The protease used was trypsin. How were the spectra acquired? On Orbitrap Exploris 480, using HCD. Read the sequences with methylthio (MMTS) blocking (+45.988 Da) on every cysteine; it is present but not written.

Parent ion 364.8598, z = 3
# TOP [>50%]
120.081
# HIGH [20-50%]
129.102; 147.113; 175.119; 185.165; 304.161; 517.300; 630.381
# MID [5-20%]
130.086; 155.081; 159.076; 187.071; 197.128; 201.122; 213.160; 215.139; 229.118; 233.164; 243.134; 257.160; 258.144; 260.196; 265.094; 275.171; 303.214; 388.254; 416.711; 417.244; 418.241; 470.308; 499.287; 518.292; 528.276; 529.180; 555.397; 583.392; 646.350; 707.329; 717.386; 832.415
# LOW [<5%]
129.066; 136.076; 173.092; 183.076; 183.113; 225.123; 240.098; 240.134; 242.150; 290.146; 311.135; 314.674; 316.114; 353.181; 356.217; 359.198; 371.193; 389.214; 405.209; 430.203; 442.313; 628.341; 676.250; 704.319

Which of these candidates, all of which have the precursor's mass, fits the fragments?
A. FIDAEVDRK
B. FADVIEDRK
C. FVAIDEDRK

Pick A, FIDAEVDRK. Ion types: b and y; matched: 8 for A, 3 for B and 3 for C.

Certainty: 0.99
Interpreted peaks: 147.11 is y1, 303.21 is y2, 418.24 is y3, 646.35 is y5, 717.39 is y6, 359.20 is y6(2+), 832.42 is y7, 416.71 is y7(2+), 129.10 is y1-H2O, 130.09 is y1-NH3, 628.34 is y5-H2O, 314.67 is y5-H2O(2+), 233.16 is a2, 316.11 is int DAE, 120.08 is immonium F